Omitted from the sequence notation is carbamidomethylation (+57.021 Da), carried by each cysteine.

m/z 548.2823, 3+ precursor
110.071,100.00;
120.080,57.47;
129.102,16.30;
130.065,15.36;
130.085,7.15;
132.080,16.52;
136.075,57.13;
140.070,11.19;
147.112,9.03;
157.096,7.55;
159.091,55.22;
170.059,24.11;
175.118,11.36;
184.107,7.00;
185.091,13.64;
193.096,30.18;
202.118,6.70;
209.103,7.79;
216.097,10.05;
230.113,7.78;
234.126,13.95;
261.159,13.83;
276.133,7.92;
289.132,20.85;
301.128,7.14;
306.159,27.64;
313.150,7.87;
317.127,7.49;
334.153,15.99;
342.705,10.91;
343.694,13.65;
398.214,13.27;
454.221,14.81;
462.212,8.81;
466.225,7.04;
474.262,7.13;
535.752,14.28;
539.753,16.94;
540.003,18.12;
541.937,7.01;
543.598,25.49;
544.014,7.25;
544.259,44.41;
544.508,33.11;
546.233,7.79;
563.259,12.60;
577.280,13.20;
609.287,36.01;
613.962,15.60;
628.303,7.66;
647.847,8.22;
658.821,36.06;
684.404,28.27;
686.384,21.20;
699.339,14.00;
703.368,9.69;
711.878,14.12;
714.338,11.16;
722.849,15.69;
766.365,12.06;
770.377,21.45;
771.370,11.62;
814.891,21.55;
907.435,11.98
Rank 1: GYQCTHVLPILEGR - about even, 45%
Observed mass: 1641.825 Da
Fragment ions: imm. H 110.07, imm. Y 136.08, y1 175.12, a2 193.10, y6²⁺ 342.71, y4 474.26, y11²⁺ 647.85, y6 684.40, y12-NH3²⁺ 703.37, y12²⁺ 711.88

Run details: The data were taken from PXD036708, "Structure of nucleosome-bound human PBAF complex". The sample was obtained from Homo sapiens. Sample details: strain: Expi293F; material: purified recombinant PBAF complex bound to acetylated nucleosome; treatment: DSS cross-linking with ADP-BeF3. Peptides were produced with trypsin as the protease. Instrument: Q Exactive, HCD.